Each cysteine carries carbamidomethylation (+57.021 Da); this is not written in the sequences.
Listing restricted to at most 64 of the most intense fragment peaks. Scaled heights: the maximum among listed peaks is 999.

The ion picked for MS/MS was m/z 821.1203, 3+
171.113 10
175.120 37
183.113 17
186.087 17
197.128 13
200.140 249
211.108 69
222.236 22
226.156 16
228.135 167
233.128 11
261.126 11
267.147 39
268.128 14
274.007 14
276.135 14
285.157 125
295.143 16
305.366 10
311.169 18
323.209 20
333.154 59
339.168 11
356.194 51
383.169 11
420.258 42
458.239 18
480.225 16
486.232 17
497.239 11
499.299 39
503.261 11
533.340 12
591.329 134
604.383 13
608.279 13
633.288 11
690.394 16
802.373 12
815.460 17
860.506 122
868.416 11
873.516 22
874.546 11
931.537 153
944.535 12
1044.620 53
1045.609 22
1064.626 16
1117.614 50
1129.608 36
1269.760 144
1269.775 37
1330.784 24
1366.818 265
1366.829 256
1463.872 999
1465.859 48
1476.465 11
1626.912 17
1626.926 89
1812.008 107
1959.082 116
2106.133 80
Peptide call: NLGAFFGQYPPPKIAGLVPGYVR
Chance of being right: 99%
PTMs: none
Theoretical neutral mass: 2460.3318 Da
Share of listed intensity explained: 79%
Backbone bonds with an ion: 15 of 22
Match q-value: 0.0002
Peak annotations: y1 at 175.12; y5 at 591.33; y6 at 690.39; y8 at 860.51; y9 at 931.54; y10 at 1044.62; y12 at 1269.78; y13 at 1366.82; y14 at 1463.87; y15 at 1626.93; y17 at 1812.01; y18 at 1959.08; y19 at 2106.13; y21^2+ at 1117.61; b2 at 228.14; b3 at 285.16; b4 at 356.19; b5 at 503.26; b2-NH3 at 211.11; b3-H2O at 267.15; b3-NH3 at 268.13; b4-NH3 at 339.17; b5-NH3 at 486.23; a2 at 200.14; internal LG at 171.11; internal GQ at 186.09; internal VP at 197.13; internal PK at 226.16; internal YP-CO at 233.13; internal YP at 261.13; internal GAF at 276.14; internal FF at 295.14; internal PPK at 323.21; internal FGQ at 333.15; internal PPPK at 420.26; internal FFGQ at 480.23; internal PPPKIA at 604.38

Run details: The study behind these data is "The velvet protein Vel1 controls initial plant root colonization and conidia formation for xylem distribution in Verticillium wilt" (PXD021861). The biological material was derived from Verticillium dahliae JR2. Sample conditions: strain: JR2; material: mycelium; medium: potato dextrose medium; time: 72 h growth; extract: GFP-Trap affinity pull-down. Protein digestion was performed with trypsin. Acquisition instrument: Q Exactive HF. Multiply charged fragments may be listed at their singly charged m/z, since the data were charge-deconvoluted.